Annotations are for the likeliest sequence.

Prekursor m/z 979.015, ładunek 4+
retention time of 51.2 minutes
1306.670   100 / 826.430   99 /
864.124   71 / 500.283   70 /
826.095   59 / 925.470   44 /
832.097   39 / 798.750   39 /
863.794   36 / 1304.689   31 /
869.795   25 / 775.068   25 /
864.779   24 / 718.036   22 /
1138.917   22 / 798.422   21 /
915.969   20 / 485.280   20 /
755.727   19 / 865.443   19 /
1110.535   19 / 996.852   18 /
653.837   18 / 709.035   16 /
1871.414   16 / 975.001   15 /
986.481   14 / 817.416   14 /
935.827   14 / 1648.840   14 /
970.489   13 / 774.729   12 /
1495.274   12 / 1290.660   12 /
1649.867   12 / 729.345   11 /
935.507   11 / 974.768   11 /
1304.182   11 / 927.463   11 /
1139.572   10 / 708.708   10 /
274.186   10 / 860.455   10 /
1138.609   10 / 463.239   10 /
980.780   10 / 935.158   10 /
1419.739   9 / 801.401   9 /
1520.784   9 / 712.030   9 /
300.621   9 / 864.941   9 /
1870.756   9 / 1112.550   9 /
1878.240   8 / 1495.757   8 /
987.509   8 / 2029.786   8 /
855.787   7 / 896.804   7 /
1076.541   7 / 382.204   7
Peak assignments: y2 at 274.19 | y4 at 500.28 | y7 at 729.35 | y9 at 925.47 | y9^2 at 463.24 | y11 at 1110.54 | y13 at 1306.67 | y13^2 at 653.84 | y14 at 1419.74 | y15 at 1520.78 | y17 at 1648.84 | b18^2 at 865.44 | b19^2 at 915.97 | b22^2 at 1076.54 | b22^3 at 718.04 | b23^3 at 755.73 | b24^3 at 774.73 | b25^3 at 798.42 | b26^3 at 832.10 | b27^2 at 1304.18 | b27^3 at 869.80 | b29^3 at 935.16 | b31^3 at 996.85 | b35^2 at 1649.87 | b36^3 at 1138.61 | b3-17 at 382.20 | precursor-17^4 at 974.77 | b24^3 isotope at 775.07 | b25^3 isotope at 798.75 | b27^2 isotope at 1304.69
Likeliest peptide: LREGAAPGAARPTAPNAQTPSHLGATLPVGQPVGGDPEVR
How sure: 90%
Modified residues: none
Elemental formula: C168H274N54O54
Matched intensity: 52%
Cleavages seen: 14 of 39
Protein match: SHC-transforming protein 1 (SHC1, P29353)
Residues: 368-407
Taxon: Homo sapiens

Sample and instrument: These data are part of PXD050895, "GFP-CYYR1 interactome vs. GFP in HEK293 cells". Source organism: Homo sapiens. Sample conditions: strain: HEK293; material: cell lysate; extract: GFP-Trap affinity pull-down. Proteins were digested with trypsin. The spectra come from Q Exactive HF-X, and fragmentation was by HCD.